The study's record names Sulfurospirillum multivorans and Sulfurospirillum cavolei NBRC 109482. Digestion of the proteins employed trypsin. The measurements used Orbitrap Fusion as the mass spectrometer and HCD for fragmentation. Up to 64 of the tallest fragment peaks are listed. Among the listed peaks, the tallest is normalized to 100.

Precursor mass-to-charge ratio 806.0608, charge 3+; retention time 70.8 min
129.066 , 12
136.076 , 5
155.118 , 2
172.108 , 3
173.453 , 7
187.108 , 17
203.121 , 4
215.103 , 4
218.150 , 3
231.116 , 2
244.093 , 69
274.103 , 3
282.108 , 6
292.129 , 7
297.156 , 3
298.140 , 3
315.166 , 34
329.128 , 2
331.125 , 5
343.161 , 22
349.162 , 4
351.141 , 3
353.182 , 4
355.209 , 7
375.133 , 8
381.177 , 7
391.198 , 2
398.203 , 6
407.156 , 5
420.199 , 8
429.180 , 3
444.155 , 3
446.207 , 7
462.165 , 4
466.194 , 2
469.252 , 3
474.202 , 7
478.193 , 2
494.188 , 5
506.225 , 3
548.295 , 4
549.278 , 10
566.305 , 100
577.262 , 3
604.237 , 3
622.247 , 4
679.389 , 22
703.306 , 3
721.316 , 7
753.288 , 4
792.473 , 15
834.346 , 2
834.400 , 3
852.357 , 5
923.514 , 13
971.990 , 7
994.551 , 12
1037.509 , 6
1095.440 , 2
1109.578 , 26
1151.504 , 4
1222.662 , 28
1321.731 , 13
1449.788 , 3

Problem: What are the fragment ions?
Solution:
mz,ion
218.15,y2
355.21,y3
469.25,y4
566.31,y5
679.39,y6
792.47,y7
923.51,y8
994.55,y9
1109.58,y10
1222.66,y11
1321.73,y12
1449.79,y13
971.99,y18 2+
1037.51,y19 2+
129.07,b2
244.09,b3
343.16,b4
474.20,b5
1095.44,b11
549.28,y5-NH3
315.17,a4
446.21,a5
187.11,internal DV-CO
203.12,internal VM-CO
215.10,internal DV
231.12,internal VM
274.10,internal SAD
292.13,internal YQ
331.13,internal GSAD
349.16,internal PNH
391.20,internal YQV
407.16,internal DYQ
420.20,internal PNHA
478.19,internal ADYQ
506.23,internal DYQV
136.08,immonium Y

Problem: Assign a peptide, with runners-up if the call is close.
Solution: GADVMGSADYQVIDAMLIPNHAK (secure, 99%)

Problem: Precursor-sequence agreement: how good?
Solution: The calculated m/z equals 806.0594; accordingly, the error equals +1.8 ppm.

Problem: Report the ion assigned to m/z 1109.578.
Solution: Peak m/z 1109.578 -> y10: the last 10 residues (DAMLIPNHAK), charge 1+.

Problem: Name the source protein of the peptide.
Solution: Extracellular solute-binding protein, family 1 (SMUL_2868, A0AA86ANI4, Sulfurospirillum multivorans), residues 69 to 91.

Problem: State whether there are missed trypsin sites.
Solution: No site was missed.